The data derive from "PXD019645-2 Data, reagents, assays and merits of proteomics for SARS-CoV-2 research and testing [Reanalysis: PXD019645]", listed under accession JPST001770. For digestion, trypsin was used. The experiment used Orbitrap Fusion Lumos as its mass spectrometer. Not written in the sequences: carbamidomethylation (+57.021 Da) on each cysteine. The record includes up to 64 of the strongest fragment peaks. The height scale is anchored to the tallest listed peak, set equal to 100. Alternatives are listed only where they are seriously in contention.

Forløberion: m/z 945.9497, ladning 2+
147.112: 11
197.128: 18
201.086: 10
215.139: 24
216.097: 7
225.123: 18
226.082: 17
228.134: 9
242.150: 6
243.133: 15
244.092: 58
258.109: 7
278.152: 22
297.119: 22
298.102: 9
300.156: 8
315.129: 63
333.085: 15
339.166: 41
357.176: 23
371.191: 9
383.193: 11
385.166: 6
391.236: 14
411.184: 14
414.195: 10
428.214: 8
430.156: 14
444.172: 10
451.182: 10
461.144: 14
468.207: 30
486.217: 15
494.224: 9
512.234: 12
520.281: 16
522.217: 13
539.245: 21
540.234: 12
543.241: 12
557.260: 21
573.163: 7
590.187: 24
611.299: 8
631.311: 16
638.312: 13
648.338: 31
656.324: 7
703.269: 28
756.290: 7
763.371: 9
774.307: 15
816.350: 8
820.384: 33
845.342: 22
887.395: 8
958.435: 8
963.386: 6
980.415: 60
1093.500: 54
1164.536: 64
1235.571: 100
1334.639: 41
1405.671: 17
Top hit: ELNEAVAALCGDQEIMK
Match confidence: 0.99
Other contenders: none in contention
Theoretical neutral mass: 1889.8863 Da; Precursor mass error: -0.8 ppm; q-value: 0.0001; Observed mass: 1889.885 Da; Stretches of unproven order: E1-L2, G11-D12
Fragment assignments: {"y1 +K": 147.112, "y2 +M": 278.152, "y3 +I": 391.236, "y4 +E": 520.281, "y5 +Q": 648.338, "y7 +GD": 820.384, "y8 +C": 980.415, "y9 +L": 1093.500, "y10 +A": 1164.536, "y11 +A": 1235.571, "y12 +V": 1334.639, "y13 +A": 1405.671, "b2 +EL": 243.133, "b3 +N": 357.176, "b4 +E": 486.217, "b5 +A": 557.260, "b6 +V": 656.324, "y5-NH3": 631.311, "y8-NH3": 963.386, "b2-H2O": 225.123, "b3-H2O": 339.166, "b4-H2O": 468.207, "b5-H2O": 539.245, "b5-NH3": 540.234, "b6-H2O": 638.312, "a2": 215.139, "internal EA": 201.086, "internal NE-CO": 216.097, "internal NE-H2O": 226.082, "internal LN": 228.134, "internal AVA": 242.150, "internal NE": 244.092, "internal QE": 258.109, "internal NEA-H2O": 297.119, "internal EAV": 300.156, "internal NEA": 315.129, "internal CGD": 333.085, "internal QEI": 371.191, "internal NEAV": 414.195, "internal LNEA": 428.214, "internal GDQE": 430.156, "internal CGDQ": 461.144}